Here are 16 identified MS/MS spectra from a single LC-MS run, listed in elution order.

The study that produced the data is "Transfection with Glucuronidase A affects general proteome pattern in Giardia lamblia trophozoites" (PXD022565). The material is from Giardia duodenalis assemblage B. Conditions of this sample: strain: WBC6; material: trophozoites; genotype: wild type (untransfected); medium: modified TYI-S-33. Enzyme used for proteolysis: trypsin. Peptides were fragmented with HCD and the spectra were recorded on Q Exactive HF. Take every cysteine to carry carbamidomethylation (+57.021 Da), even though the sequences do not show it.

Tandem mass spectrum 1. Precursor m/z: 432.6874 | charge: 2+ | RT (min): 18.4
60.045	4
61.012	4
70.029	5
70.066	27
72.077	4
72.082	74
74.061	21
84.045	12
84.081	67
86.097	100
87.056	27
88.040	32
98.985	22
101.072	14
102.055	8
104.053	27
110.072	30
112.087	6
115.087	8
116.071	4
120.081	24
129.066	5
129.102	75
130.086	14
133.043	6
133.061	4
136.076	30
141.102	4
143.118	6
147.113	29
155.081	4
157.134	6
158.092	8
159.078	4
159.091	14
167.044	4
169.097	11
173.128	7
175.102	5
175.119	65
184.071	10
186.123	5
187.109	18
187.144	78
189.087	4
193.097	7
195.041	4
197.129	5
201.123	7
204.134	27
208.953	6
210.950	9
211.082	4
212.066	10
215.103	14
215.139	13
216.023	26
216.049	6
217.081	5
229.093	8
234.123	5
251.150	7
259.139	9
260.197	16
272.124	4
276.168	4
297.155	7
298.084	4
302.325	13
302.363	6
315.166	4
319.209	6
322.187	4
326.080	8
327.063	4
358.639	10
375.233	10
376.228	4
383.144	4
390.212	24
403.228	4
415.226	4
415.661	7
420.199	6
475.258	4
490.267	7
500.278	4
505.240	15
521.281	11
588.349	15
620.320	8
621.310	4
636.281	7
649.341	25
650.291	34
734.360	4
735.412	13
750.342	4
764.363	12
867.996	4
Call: NNMDWGK 99%
Fragment assignments: 147.113: y1 | 204.134: y2 | 390.212: y3 | 505.240: y4 | 636.281: y5 | 229.093: b2 | 129.102: y1-H2O | 130.086: y1-NH3 | 186.123: y2-H2O | 187.109: y2-NH3 | 211.082: b2-H2O | 212.066: b2-NH3 | 87.056: a1 | 84.081: Imm-K-NH3 | 88.040: Imm-D | 104.053: Imm-M | 159.091: Imm-W

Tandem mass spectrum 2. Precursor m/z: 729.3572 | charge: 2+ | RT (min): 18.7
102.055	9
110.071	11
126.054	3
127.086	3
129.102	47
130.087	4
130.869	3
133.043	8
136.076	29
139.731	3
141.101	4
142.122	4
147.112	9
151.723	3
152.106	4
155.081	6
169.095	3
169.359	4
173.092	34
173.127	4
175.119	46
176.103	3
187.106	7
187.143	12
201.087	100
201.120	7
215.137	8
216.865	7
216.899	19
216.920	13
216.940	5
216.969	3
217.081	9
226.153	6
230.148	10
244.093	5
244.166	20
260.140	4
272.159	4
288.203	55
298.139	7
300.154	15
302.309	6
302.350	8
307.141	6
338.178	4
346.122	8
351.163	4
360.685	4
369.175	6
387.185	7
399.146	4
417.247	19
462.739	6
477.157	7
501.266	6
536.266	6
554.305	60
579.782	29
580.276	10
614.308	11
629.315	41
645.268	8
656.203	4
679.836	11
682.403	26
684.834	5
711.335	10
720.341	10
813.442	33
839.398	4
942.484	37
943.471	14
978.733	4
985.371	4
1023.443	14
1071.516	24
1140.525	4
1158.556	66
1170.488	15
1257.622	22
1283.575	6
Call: AEVSEEMKHEIR 99%
Fragment assignments: 175.119: y1 | 288.203: y2 | 417.247: y3 | 554.305: y4 | 682.403: y5 | 813.442: y6 | 942.484: y7 | 1071.516: y8 | 536.266: y8++ | 1158.556: y9 | 579.782: y9++ | 1257.622: y10 | 629.315: y10++ | 201.087: b2 | 300.154: b3 | 387.185: b4 | 645.268: b6 | 1170.488: b10 | 1283.575: b11 | 462.739: y7-H2O++ | 1140.525: y9-H2O | 684.834: y11-H2O++ | 369.175: b4-H2O | 1023.443: b9-H2O | 173.092: a2 | 272.159: a3 | 720.341: p-H2O++ | 169.095: VS-H2O internal | 187.106: VS internal | 217.081: SE internal | 260.140: MK internal | 346.122: SEE internal | 102.055: Imm-E | 110.071: Imm-H

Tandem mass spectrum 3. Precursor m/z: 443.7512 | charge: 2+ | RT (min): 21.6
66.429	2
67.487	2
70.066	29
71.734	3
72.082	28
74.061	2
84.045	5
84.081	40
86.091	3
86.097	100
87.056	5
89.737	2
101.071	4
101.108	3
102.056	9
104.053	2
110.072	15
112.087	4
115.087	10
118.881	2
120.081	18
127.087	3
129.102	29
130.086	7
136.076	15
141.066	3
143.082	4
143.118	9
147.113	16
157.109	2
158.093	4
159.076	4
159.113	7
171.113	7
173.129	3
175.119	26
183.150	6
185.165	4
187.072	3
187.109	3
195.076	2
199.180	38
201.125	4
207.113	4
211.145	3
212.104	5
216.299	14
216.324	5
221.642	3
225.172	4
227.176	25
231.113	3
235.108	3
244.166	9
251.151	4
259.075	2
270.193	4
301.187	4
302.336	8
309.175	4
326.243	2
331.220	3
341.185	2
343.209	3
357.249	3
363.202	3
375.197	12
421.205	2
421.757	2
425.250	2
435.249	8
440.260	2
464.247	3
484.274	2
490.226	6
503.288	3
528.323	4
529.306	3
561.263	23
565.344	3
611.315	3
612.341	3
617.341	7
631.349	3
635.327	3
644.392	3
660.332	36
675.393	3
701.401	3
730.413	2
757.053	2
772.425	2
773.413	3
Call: LLVADAER 99%
Fragment assignments: 175.119: y1 | 375.197: y3 | 490.226: y4 | 561.263: y5 | 660.332: y6 | 773.413: y7 | 227.176: b2 | 326.243: b3 | 157.109: y1-H2O | 158.093: y1-NH3 | 199.180: a2 | 143.118: VA-CO internal | 159.076: AD-CO internal | 171.113: VA internal | 187.072: AD internal | 72.082: Imm-V | 84.045: Imm-E-H2O | 86.097: Imm-L/I | 102.056: Imm-E | 112.087: Imm-R-NH3

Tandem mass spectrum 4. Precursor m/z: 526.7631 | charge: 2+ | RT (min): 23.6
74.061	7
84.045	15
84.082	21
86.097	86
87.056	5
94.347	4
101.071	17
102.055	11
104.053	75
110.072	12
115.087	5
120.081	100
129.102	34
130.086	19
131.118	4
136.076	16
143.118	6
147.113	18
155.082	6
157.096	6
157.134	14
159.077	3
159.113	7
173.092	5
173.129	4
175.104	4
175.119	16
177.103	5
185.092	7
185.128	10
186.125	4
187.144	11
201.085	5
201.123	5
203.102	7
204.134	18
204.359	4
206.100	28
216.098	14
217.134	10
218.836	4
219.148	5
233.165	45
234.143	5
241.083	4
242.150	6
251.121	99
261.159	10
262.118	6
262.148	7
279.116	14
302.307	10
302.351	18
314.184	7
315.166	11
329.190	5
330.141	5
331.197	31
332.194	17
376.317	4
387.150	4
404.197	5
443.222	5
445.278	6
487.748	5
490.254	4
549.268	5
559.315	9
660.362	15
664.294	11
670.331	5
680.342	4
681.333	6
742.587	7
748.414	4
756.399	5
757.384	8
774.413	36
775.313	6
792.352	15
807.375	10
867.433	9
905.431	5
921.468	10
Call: MFNTNIQGK 99%
Fragment assignments: 147.113: y1 | 204.134: y2 | 332.194: y3 | 445.278: y4 | 559.315: y5 | 660.362: y6 | 774.413: y7 | 921.468: y8 | 279.116: b2 | 129.102: y1-H2O | 130.086: y1-NH3 | 186.125: y2-H2O | 314.184: y3-H2O | 315.166: y3-NH3 | 756.399: y7-H2O | 757.384: y7-NH3 | 251.121: a2 | 216.098: NT internal | 242.150: IQ internal | 262.118: FN internal | 330.141: NTN internal | 443.222: NTNI internal | 74.061: Imm-T | 84.045: Imm-Q-NH3 | 84.082: Imm-K-NH3 | 86.097: Imm-L/I | 87.056: Imm-N | 101.071: Imm-Q | 104.053: Imm-M | 120.081: Imm-F

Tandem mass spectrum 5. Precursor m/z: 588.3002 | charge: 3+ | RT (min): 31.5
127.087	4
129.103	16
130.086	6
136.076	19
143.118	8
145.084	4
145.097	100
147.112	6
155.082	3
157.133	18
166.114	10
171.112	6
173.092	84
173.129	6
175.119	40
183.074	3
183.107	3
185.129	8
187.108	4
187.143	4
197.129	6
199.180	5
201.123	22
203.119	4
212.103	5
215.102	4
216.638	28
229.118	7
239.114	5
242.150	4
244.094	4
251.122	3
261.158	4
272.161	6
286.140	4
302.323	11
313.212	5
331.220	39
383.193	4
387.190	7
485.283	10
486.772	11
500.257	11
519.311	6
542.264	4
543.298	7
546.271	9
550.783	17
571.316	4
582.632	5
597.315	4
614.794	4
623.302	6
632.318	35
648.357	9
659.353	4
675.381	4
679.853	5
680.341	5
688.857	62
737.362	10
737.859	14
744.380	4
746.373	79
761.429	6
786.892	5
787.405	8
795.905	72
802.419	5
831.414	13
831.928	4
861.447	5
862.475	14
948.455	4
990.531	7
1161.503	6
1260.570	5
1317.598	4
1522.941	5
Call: TAVDLYTHTFAPDRR 99%
Fragment assignments: 175.119: y1 | 331.220: y2 | 166.114: y2++ | 543.298: y4 | 500.257: y8++ | 550.783: y9++ | 632.318: y10++ | 688.857: y11++ | 746.373: y12++ | 795.905: y13++ | 173.092: b2 | 272.161: b3 | 387.190: b4 | 313.212: y2-H2O | 597.315: y5-NH3 | 744.380: y6-NH3 | 679.853: y11-H2O++ | 680.341: y11-NH3++ | 737.362: y12-H2O++ | 737.859: y12-NH3++ | 786.892: y13-H2O++ | 155.082: b2-H2O | 145.097: a2 | 143.118: AV-CO internal | 171.112: AV internal | 187.108: VD-CO internal | 201.123: DL-CO internal | 215.102: VD internal | 229.118: DL internal | 239.114: TH internal | 286.140: AVD internal | 136.076: Imm-Y

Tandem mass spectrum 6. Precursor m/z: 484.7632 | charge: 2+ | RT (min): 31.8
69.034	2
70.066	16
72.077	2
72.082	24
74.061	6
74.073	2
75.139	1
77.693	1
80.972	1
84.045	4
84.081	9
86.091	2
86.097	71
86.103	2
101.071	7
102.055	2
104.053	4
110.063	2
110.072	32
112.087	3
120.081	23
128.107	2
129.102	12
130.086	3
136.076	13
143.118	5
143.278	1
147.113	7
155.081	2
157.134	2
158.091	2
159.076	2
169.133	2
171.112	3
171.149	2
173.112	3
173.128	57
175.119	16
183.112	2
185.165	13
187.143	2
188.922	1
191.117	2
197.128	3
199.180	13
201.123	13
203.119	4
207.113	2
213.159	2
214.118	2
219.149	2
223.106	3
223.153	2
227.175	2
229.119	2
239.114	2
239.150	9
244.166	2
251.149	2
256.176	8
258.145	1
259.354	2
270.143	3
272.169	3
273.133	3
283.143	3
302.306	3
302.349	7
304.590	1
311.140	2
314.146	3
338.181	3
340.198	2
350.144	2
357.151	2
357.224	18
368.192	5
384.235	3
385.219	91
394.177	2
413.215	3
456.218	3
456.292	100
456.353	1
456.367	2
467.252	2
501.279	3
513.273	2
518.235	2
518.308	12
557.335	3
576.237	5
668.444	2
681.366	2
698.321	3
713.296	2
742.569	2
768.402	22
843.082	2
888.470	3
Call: TVSYPVFR 98%
Fragment assignments: 175.119: y1 | 518.308: y4 | 681.366: y5 | 768.402: y6 | 201.123: b2 | 158.091: y1-NH3 | 501.279: y4-NH3 | 183.112: b2-H2O | 270.143: b3-H2O | 74.061: a1 | 173.128: a2 | 70.066: Imm-P | 72.082: Imm-V | 112.087: Imm-R-NH3 | 120.081: Imm-F | 136.076: Imm-Y

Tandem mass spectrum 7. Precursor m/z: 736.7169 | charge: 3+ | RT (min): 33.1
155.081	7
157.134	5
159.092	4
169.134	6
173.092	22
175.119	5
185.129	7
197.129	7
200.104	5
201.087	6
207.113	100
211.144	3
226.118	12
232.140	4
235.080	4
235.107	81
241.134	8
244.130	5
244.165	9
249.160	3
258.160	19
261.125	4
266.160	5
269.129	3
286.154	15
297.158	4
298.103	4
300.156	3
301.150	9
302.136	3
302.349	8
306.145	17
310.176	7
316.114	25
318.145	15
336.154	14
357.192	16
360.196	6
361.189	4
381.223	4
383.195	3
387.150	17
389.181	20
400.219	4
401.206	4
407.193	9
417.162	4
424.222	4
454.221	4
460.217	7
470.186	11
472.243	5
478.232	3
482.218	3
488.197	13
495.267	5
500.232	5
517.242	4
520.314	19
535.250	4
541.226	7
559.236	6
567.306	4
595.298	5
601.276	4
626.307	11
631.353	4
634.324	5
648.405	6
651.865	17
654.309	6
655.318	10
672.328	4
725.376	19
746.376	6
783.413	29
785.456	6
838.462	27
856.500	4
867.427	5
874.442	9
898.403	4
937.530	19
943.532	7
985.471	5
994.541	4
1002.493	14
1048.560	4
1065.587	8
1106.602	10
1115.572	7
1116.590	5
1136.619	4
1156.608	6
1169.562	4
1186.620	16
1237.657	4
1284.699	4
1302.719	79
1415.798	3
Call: AYATAEDAIPVYSAHKPLYK 99%
Fragment assignments: 310.176: y2 | 520.314: y4 | 648.405: y5 | 785.456: y6 | 856.500: y7 | 943.532: y8 | 1106.602: y9 | 1302.719: y11 | 651.865: y11++ | 1415.798: y12 | 235.107: b2 | 306.145: b3 | 407.193: b4 | 478.232: b5 | 1284.699: y11-H2O | 389.181: b4-H2O | 460.217: b5-H2O | 985.471: b10-H2O | 207.113: a2 | 226.118: ATA-H2O internal | 244.130: ATA internal | 298.103: AED-H2O internal | 300.156: DAI internal | 302.136: TAE internal | 316.114: AED internal | 387.150: AEDA internal | 417.162: TAED internal | 655.318: PVYSAH internal
Looks chimeric with: SFTAQVIVMNHPK, 2+, precursor 736.39. Ions: 244.165: y2 | 336.154: b3 | 381.223: y3 | 495.267: y4 | 535.250: b5 | 626.307: y5 | 725.376: y6 | 838.462: y7 | 937.530: y8 | 1065.587: y9 | 1136.619: y10

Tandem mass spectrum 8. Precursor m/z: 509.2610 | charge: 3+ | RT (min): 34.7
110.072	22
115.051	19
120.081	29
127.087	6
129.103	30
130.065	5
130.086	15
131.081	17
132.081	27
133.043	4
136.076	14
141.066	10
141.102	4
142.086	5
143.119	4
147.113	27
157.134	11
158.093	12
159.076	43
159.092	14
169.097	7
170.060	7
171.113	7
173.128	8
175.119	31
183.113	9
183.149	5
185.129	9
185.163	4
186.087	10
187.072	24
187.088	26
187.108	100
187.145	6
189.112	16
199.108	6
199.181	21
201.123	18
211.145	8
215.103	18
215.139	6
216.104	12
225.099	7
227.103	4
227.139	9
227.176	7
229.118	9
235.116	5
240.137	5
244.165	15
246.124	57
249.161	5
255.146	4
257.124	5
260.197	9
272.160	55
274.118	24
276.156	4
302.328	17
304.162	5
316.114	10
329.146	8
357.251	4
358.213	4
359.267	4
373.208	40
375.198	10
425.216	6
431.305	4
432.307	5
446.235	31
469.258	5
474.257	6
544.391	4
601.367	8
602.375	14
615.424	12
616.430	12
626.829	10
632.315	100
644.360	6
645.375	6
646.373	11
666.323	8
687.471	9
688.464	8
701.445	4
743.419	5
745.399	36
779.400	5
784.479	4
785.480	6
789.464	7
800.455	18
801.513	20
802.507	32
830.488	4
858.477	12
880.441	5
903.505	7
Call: SWLDSHGGVLTPEK 99%
Fragment assignments: 147.113: y1 | 276.156: y2 | 373.208: y3 | 187.108: y3++ | 474.257: y4 | 743.419: y7 | 800.455: y8 | 469.258: y9++ | 626.829: y12++ | 274.118: b2 | 129.103: y1-H2O | 130.086: y1-NH3 | 229.118: y4-NH3++ | 246.124: a2 | 110.072: Imm-H | 159.092: Imm-W

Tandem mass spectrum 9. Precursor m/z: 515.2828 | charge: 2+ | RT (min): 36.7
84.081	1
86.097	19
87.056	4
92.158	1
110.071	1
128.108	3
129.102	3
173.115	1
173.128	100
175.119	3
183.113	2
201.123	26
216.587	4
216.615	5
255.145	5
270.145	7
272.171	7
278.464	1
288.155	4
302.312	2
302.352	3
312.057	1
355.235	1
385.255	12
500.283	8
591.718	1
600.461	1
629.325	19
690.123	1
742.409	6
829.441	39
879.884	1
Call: SISLEDLPR 99%
Fragment assignments: 175.119: y1 | 272.171: y2 | 385.255: y3 | 500.283: y4 | 629.325: y5 | 742.409: y6 | 829.441: y7 | 201.123: b2 | 288.155: b3 | 255.145: y2-NH3 | 183.113: b2-H2O | 270.145: b3-H2O | 173.128: a2 | 86.097: Imm-L/I

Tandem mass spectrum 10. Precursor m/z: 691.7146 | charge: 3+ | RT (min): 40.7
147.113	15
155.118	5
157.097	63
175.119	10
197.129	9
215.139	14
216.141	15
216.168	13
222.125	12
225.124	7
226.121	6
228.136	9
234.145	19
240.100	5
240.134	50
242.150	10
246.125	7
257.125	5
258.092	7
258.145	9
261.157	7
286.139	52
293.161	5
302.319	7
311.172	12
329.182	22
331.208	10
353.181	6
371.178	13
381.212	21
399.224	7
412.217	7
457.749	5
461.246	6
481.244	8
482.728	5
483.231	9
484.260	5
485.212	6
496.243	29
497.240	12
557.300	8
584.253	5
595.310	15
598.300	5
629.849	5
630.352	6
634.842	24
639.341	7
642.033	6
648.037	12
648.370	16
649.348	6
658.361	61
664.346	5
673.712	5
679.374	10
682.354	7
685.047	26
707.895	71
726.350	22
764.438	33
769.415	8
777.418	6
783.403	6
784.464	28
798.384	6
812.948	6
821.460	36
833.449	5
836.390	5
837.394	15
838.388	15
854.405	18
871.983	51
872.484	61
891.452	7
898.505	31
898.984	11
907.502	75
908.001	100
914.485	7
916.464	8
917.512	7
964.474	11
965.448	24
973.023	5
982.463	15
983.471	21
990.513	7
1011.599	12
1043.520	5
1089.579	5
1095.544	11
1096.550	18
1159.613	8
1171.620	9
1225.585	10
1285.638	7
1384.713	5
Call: KLGLNYVEIEHLQQFNK 90%
Fragment assignments: 147.113: y1 | 261.157: y2 | 664.346: y5 | 777.418: y6 | 914.485: y7 | 457.749: y7++ | 1043.520: y8 | 1285.638: y10 | 1384.713: y11 | 916.464: y15++ | 973.023: y16++ | 917.512: b8 | 1159.613: b10 | 769.415: b13++ | 833.449: b14++
Looks chimeric with: GVEIQQMVDFSK, 2+, precursor 690.84. Ions: 157.097: b2 | 234.145: y2 | 286.139: b3 | 381.212: y3 | 399.224: b4 | 595.310: y5 | 726.350: y6 | 854.405: y7 | 982.463: y8 | 1095.544: y9

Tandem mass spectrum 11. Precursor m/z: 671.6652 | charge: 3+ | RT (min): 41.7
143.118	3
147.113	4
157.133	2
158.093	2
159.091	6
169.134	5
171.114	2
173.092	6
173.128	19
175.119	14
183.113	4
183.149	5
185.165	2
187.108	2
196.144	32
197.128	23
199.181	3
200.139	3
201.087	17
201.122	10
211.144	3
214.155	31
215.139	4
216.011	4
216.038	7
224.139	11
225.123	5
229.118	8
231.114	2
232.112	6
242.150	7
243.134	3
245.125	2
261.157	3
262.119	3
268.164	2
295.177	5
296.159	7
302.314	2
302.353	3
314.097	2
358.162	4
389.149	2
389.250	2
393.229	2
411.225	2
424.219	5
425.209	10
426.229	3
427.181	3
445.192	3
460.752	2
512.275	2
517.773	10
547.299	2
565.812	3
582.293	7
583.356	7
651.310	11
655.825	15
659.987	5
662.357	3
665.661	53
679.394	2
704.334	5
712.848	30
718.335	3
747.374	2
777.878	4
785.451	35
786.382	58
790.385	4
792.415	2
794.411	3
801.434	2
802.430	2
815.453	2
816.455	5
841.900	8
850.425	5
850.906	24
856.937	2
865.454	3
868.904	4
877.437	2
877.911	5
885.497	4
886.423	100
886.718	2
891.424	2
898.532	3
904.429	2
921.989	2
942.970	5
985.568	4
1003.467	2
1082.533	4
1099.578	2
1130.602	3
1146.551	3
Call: QIAEFNFENIRPEYSR 99%
Fragment assignments: 175.119: y1 | 425.209: y3 | 651.310: y5 | 460.752: y7++ | 517.773: y8++ | 582.293: y9++ | 655.825: y10++ | 712.848: y11++ | 786.382: y12++ | 850.906: y13++ | 886.423: y14++ | 942.970: y15++ | 242.150: b2 | 158.093: y1-NH3 | 245.125: y2-NH3 | 790.385: y6-NH3 | 1146.551: y9-NH3 | 704.334: y11-NH3++ | 777.878: y12-NH3++ | 841.900: y13-H2O++ | 877.911: y14-NH3++ | 224.139: b2-H2O | 225.123: b2-NH3 | 295.177: b3-H2O | 296.159: b3-NH3 | 424.219: b4-H2O | 214.155: a2 | 665.661: p-H2O+++ | 173.092: AE-CO internal | 201.087: AE internal | 262.119: FN internal
Looks chimeric with: LDESLPALDTLR, 2+, precursor 671.87. Ions: 229.118: b2 | 358.162: b3 | 389.250: y3 | 445.192: b4 | 785.451: y7 | 898.532: y8 | 985.568: y9

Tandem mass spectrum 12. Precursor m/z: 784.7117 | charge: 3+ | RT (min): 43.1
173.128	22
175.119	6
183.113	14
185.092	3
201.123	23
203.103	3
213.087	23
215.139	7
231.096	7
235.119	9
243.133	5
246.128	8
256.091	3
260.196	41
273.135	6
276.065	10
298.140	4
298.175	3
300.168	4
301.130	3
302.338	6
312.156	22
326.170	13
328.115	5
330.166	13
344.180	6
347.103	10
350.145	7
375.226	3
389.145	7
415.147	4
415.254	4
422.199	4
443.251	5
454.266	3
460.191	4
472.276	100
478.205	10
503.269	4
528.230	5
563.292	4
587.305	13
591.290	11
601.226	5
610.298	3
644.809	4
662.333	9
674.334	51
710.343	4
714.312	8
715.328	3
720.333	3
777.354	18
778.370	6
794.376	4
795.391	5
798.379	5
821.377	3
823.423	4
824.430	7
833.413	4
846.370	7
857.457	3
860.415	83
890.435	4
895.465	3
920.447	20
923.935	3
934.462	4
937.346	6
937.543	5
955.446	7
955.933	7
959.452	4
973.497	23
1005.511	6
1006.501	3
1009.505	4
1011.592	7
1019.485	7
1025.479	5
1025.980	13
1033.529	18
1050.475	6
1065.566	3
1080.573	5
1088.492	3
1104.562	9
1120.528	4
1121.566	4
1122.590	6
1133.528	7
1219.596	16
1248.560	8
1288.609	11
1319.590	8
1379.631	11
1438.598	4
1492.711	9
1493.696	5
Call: VTEIPHDGAIADCLWSDPDIK 99%
Fragment assignments: 260.196: y2 | 375.226: y3 | 472.276: y4 | 587.305: y5 | 674.334: y6 | 860.415: y7 | 973.497: y8 | 1133.528: y9 | 1248.560: y10 | 1319.590: y11 | 955.446: y17++ | 201.123: b2 | 330.166: b3 | 443.251: b4 | 920.447: b9 | 1033.529: b10 | 1104.562: b11 | 1219.596: b12 | 610.298: b12++ | 1379.631: b13 | 1492.711: b14 | 454.266: y4-H2O | 422.199: y7-NH3++ | 183.113: b2-H2O | 312.156: b3-H2O | 173.128: a2 | 415.254: a4 | 185.092: DP-CO internal | 203.103: TE-CO internal | 213.087: DP internal | 215.139: EI-CO internal | 231.096: TE internal | 235.119: PH internal | 243.133: EI internal | 276.065: DC internal | 300.168: LW internal | 326.170: PDI internal | 328.115: DPD internal | 344.180: TEI internal | 347.103: ADC internal | 350.145: PHD internal | 389.145: WSD internal | 415.147: SDPD internal | 478.205: PHDGA internal | 591.290: PHDGAI internal

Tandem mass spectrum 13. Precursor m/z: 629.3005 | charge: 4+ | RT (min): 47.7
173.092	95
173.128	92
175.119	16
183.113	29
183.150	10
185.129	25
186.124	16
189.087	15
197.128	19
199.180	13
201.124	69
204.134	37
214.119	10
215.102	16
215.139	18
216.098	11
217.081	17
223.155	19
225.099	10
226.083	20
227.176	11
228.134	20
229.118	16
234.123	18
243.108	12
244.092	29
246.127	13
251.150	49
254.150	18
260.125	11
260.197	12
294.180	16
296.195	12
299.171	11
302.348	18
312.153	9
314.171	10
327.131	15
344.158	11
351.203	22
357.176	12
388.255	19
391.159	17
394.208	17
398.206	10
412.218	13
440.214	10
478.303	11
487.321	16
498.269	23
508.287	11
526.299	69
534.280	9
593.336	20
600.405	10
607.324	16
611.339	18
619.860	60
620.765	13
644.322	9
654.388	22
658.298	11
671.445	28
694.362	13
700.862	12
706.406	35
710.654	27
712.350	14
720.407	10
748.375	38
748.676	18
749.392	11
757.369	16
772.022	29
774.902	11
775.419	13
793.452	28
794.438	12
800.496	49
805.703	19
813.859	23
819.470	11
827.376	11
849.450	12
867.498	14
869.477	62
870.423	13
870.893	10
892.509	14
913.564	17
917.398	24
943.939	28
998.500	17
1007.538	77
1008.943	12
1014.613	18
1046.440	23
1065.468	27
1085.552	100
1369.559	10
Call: VTALNEFLKEEGHECVCFFGK 99%
Fragment assignments: 204.134: y2 | 351.203: y3 | 498.269: y4 | 658.298: y5 | 757.369: y6 | 917.398: y7 | 1046.440: y8 | 620.765: y10++ | 1369.559: y11 | 813.859: y13++ | 943.939: y15++ | 1065.468: y17++ | 710.654: y17+++ | 772.022: y19+++ | 805.703: y20+++ | 201.124: b2 | 1008.943: b17++ | 186.124: y2-H2O | 183.113: b2-H2O | 254.150: b3-H2O | 870.893: b15-NH3++ | 173.128: a2 | 299.171: ALN internal | 357.176: LNE internal | 391.159: NEF internal

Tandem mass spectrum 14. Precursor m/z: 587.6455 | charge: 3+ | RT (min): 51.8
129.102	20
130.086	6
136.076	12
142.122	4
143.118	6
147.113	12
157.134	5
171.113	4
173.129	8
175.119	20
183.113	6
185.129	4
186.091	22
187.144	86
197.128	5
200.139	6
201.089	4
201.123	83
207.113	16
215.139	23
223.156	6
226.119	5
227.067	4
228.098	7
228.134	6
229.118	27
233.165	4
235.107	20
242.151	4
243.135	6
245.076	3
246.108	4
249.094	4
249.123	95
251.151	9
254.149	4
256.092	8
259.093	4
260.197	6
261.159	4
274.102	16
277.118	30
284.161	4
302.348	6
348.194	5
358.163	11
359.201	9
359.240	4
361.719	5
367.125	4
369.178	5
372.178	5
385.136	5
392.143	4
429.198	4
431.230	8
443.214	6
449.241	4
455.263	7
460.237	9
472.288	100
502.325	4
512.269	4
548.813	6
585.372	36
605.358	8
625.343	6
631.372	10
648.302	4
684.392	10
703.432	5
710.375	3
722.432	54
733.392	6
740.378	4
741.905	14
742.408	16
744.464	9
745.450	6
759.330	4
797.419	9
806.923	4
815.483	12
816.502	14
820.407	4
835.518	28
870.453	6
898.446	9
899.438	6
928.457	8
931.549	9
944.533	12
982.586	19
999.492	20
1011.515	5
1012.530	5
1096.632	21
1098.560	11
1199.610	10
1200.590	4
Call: TISFLTVAMSHITPDK 99%
Fragment assignments: 147.113: y1 | 460.237: y4 | 797.419: y7 | 928.457: y8 | 999.492: y9 | 1098.560: y10 | 1199.610: y11 | 215.139: b2 | 449.241: b4 | 129.102: y1-H2O | 130.086: y1-NH3 | 443.214: y4-NH3 | 197.128: b2-H2O | 284.161: b3-H2O | 431.230: b4-H2O | 187.144: a2

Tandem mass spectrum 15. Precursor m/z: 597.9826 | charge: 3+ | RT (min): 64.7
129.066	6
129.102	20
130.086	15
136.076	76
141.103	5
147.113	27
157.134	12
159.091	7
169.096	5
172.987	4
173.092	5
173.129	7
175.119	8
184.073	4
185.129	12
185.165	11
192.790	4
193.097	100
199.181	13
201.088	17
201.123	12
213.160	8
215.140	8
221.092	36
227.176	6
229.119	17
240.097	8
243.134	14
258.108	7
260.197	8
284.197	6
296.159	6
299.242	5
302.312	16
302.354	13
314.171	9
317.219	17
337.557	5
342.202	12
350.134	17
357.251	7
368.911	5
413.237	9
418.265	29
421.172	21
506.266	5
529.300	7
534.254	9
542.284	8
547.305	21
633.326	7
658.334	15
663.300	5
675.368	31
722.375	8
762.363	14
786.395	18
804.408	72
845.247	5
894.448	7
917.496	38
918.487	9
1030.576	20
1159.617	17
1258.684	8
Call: GYEAIVELLEQETGIK 99%
Fragment assignments: 147.113: y1 | 260.197: y2 | 317.219: y3 | 418.265: y4 | 547.305: y5 | 675.368: y6 | 804.408: y7 | 917.496: y8 | 1030.576: y9 | 1159.617: y10 | 1258.684: y11 | 221.092: b2 | 350.134: b3 | 421.172: b4 | 534.254: b5 | 633.326: b6 | 762.363: b7 | 129.102: y1-H2O | 130.086: y1-NH3 | 201.123: y4-NH3++ | 529.300: y5-H2O | 658.334: y6-NH3 | 786.395: y7-H2O | 193.097: a2 | 157.134: AI-CO internal | 173.092: EA-CO internal | 185.129: AI internal | 185.165: IV-CO internal | 199.181: LL-CO internal | 201.088: EA internal | 213.160: IV internal | 215.140: EL-CO internal | 227.176: LL internal | 229.119: VE internal | 240.097: EQ-H2O internal | 243.134: EL internal | 258.108: EQ internal | 284.197: AIV internal | 296.159: EAI-H2O internal | 314.171: EAI internal | 342.202: IVE internal | 413.237: EAIV internal | 136.076: Imm-Y

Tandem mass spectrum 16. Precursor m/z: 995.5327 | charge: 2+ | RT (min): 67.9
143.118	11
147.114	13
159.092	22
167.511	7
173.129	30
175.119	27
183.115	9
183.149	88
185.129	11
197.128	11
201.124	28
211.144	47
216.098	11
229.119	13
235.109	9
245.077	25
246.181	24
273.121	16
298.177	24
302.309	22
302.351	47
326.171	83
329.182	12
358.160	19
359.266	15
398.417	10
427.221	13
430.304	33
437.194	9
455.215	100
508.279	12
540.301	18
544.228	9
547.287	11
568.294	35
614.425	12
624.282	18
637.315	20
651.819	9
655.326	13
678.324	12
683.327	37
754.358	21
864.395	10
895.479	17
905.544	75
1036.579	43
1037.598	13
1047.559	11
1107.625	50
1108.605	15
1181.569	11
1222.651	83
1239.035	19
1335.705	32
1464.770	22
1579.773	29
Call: SLPIDEIDAMGSFALAIVK 99%
Fragment assignments: 147.114: y1 | 246.181: y2 | 359.266: y3 | 430.304: y4 | 614.425: y6 | 905.544: y9 | 1036.579: y10 | 1107.625: y11 | 1222.651: y12 | 1464.770: y14 | 895.479: y17++ | 201.124: b2 | 298.177: b3 | 655.326: b6 | 183.115: b2-H2O | 508.279: b5-H2O | 637.315: b6-H2O | 173.129: a2 | 326.171: PID internal | 358.160: IDE internal | 455.215: PIDE internal | 568.294: PIDEI internal | 683.327: PIDEID internal